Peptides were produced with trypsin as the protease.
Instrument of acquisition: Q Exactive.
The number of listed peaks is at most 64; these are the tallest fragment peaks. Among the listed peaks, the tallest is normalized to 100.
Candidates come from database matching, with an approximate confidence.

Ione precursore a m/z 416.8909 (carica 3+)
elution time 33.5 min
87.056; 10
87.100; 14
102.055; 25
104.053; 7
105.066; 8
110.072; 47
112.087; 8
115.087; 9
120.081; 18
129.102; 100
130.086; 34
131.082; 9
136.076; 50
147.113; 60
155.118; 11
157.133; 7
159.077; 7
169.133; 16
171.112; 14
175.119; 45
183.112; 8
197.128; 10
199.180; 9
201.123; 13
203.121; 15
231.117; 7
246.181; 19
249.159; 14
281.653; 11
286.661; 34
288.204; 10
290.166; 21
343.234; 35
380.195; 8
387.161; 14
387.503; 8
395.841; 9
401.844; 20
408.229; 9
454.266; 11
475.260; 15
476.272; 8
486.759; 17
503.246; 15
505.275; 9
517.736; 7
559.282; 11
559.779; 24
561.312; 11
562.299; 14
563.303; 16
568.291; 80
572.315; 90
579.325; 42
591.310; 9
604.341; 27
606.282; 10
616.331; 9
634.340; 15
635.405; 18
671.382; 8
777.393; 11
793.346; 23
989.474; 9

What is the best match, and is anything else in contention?
LYRETNEPVK [99%]

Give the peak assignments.
imm(N) 87.056 | imm(E) 102.055 | imm(R-NH3) 112.087 | y1-H2O 129.102 | y1-NH3 130.086 | imm(Y) 136.076 | y1 147.113 | y2 246.181 | a2 249.159 | b4^2 281.653 | y3 343.234 | b6-H2O^2 380.195 | y4-H2O 454.266 | y8^2 486.759 | y9-H2O^2 559.282 | y9-NH3^2 559.779 | b4 562.299 | y9^2 568.291 | b6 777.393

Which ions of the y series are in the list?
y1, y2, y3, y8 and y9.

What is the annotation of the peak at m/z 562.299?
m/z 562.299 = b4; the first 4 residues (LYRE), charge 1+.

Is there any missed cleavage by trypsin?
1: after R3.

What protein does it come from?
X-ray repair cross-complementing protein 6 (XRCC6, P12956, Homo sapiens), residues 288 to 297 (other genes whose proteins hold it: 1).